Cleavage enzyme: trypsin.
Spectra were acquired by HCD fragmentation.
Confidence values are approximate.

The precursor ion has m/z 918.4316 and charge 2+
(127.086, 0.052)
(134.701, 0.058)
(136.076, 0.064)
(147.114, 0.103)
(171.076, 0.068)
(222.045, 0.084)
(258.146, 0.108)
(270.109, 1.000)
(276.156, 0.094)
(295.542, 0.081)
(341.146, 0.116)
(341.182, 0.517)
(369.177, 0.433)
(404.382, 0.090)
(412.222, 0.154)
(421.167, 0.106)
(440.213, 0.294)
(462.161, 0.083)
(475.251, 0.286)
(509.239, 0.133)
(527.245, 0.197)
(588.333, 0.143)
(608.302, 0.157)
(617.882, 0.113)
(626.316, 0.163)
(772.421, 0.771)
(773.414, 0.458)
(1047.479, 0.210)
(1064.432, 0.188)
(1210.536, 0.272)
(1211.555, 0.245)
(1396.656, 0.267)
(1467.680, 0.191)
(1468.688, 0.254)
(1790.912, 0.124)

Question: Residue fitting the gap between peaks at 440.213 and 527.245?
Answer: gap=87.032; residue=serine (S); residue mass=87.032

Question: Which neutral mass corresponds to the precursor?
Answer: First m/z − 1.00728, then × 2: 1834.849 Da.

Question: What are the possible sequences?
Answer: PGDVASVYC(cam)DPSLAQEK
Confidence in the match: secure, 99%

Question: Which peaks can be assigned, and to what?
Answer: b3 270.109, y7 772.421, a4 341.182, b4 369.177, b5 440.213, y4 475.251, y10 1210.536, y12 1396.656, y13 M+1 1468.688, y9 1047.479, b6 527.245, y13 1467.680, b10 1064.432, b7 626.316, b7-H2O 608.302, a5 412.222, y5 588.333, b6-H2O 509.239, y2-H2O 258.146, y1 147.114, y2 276.156, Y immonium 136.076, a2 127.086

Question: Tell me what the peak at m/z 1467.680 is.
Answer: The identity of the m/z 1467.680 peak is y13: the last 13 residues (ASVYCDPSLAQEK), charge 1+.

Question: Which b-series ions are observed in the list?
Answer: b3, b4, b5, b6, b7 and b10.

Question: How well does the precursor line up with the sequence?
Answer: Compared with the calculated m/z (918.4276), the error amounts to +4.3 ppm.

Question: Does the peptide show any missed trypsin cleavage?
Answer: Missed cleavages: none.